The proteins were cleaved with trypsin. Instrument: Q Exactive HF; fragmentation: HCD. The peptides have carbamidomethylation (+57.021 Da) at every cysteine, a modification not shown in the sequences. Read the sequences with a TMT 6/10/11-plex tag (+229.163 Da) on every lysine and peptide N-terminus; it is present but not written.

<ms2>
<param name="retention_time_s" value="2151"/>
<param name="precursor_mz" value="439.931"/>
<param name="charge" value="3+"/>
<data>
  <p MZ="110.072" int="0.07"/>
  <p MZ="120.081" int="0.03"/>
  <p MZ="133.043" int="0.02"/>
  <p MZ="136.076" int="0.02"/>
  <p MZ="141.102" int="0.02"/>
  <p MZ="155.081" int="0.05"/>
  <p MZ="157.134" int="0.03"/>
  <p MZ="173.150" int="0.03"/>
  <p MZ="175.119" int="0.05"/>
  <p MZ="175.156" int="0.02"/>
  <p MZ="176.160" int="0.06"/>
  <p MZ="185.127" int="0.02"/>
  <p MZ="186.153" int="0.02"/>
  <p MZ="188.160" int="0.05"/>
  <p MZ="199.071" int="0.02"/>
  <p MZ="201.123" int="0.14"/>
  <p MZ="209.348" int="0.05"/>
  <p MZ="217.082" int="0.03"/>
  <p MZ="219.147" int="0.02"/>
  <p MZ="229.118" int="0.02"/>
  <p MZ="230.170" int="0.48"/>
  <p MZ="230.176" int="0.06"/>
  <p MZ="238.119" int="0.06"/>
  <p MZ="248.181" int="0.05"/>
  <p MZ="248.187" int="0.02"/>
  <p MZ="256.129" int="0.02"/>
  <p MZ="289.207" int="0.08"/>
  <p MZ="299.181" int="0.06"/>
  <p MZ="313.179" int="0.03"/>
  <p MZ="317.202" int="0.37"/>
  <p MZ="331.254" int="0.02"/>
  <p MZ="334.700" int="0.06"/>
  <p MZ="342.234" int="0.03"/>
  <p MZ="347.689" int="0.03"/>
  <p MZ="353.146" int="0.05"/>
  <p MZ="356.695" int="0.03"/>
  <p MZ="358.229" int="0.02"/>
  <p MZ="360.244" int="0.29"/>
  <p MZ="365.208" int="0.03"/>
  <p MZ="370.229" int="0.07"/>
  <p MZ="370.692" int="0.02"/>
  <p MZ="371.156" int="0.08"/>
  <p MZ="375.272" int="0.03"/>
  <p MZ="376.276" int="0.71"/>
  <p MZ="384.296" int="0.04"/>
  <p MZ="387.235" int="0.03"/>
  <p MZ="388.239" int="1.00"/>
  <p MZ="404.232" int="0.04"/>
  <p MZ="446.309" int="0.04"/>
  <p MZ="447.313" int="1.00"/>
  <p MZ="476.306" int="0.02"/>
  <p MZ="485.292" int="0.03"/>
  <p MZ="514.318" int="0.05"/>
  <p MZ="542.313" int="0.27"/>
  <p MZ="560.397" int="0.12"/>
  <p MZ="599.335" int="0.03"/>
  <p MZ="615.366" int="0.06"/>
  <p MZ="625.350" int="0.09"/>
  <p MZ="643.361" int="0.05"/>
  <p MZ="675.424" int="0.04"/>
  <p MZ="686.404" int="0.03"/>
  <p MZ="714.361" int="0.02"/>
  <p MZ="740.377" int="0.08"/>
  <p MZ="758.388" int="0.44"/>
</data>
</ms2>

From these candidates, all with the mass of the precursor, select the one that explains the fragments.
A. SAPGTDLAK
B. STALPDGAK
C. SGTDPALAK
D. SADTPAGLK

Best fit: A

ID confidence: 99%
What each peak is:
376.276 → y1
447.313 → y2
560.397 → y3
675.424 → y4
317.202 → b1
388.239 → b2
485.292 → b3
542.313 → b4
643.361 → b5
758.388 → b6
370.229 → b2-H2O
625.350 → b5-H2O
740.377 → b6-H2O
289.207 → a1
360.244 → a2
514.318 → a4
615.366 → a5
155.081 → internal-PG
157.134 → internal-LA-CO
185.127 → internal-LA
199.071 → internal-TD-H2O
201.123 → internal-DL-CO
217.082 → internal-TD
229.118 → internal-DL
238.119 → internal-PGT-H2O
256.129 → internal-PGT
371.156 → internal-PGTD
230.170 → cleaved tag